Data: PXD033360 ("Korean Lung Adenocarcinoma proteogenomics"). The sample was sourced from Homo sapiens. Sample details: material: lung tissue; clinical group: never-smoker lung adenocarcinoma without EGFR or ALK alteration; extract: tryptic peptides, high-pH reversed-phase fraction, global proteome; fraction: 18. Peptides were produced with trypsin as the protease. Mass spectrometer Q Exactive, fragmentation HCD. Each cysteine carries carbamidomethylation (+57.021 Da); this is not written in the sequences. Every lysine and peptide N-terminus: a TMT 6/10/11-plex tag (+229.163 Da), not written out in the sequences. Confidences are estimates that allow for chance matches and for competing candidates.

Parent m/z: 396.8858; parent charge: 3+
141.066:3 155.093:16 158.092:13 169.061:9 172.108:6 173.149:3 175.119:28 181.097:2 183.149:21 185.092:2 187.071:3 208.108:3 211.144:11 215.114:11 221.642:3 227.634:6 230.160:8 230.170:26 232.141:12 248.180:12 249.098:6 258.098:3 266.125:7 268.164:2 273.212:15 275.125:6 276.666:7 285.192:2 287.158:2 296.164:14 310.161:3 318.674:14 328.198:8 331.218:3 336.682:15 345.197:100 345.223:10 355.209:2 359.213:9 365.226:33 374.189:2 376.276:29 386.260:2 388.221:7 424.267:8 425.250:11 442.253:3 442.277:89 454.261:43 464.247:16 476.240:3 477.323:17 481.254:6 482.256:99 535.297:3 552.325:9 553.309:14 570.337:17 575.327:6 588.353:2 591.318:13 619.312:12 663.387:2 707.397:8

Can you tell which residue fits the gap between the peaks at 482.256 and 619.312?
That is a gap of 137.056, so it matches histidine (H) (residue mass 137.059).

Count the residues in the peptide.
Residue count: 8.

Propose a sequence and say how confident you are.
1. DHHQPLGR (0.99)

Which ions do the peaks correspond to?
mz,ion
158.092,y1-NH3
175.119,y1
183.149,internal PL-CO
211.144,internal PL
215.114,y2-NH3
221.642,y4(2+)
230.170,intact tag
232.141,y2
266.125,internal HQ
268.164,internal PLG
275.125,internal HH
310.161,b3(2+)
328.198,y3-NH3
345.197,b1
345.223,y3
374.189,b4(2+)
424.267,y4-H2O
425.250,y4-NH3
442.277,y4
454.261,a2
464.247,b2-H2O
482.256,b2
553.309,y5-NH3
570.337,y5
591.318,a3
619.312,b3
707.397,y6

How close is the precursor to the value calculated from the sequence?
The expected m/z is 396.8860, making the error -0.6 ppm.

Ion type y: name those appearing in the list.
y1, y2, y3, y4, y5 and y6.